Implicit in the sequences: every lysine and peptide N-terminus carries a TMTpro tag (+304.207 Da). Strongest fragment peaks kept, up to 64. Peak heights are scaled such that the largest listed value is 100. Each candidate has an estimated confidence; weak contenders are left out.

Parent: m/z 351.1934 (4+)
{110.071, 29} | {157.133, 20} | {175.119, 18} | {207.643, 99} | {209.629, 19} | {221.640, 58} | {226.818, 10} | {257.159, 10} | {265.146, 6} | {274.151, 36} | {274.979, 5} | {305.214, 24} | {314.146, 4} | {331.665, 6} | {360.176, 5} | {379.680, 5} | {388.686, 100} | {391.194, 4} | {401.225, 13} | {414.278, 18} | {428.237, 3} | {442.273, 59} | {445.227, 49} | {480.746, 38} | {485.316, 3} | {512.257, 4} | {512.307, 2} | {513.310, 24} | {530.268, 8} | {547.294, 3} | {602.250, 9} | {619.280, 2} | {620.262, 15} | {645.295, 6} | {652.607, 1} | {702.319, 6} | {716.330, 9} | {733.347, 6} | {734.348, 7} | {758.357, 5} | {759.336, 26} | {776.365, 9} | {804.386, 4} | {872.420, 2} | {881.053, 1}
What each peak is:
| m/z | ion |
|---|---|
| 175.119 | y1 +R |
| 209.629 | y3²⁺ +SR |
| 547.294 | y4 +E |
| 274.151 | y4²⁺ |
| 331.665 | y5²⁺ +D |
| 360.176 | y6²⁺ +G |
| 776.365 | y7 +G |
| 388.686 | y7²⁺ |
| 445.227 | y8²⁺ +I |
| 480.746 | y9²⁺ +A |
| 442.273 | b1 +H |
| 221.640 | b1²⁺ |
| 513.310 | b2 +A |
| 257.159 | b2²⁺ |
| 428.237 | b6²⁺ |
| 401.225 | y3-NH3 |
| 530.268 | y4-NH3 |
| 265.146 | y4-H2O²⁺ |
| 645.295 | y5-NH3 |
| 702.319 | y6-NH3 |
| 758.357 | y7-H2O |
| 759.336 | y7-NH3 |
| 379.680 | y7-H2O²⁺ |
| 872.420 | y8-NH3 |
| 414.278 | a1 |
| 485.316 | a2 |
| 110.071 | imm. H |
| 305.214 | intact tag |
Leading candidate: HAIGGDESRR [99%]
Calculated mass: 1400.7445 Da | Matched intensity: 74% | Bond coverage: 8 of 9 | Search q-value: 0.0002 | Protein match: DUF429 domain-containing protein (Bd1028, Q6MP38) | Precursor neutral mass: 1400.744 Da

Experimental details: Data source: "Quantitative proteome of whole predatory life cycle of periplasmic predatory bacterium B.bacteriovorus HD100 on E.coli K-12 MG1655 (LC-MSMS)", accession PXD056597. The biological material was derived from Bdellovibrio bacteriovorus HD100. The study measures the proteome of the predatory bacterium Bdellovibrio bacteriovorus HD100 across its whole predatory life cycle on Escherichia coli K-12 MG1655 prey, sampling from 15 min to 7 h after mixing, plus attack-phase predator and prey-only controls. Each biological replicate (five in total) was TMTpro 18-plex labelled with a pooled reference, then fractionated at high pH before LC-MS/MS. Sample details: strain: HD100 and K-12 MG1655; material: cell pellet; genotype: wild type; medium: Ca/HEPES buffer. The proteins were cleaved with trypsin. Acquisition was done on Orbitrap Fusion Lumos.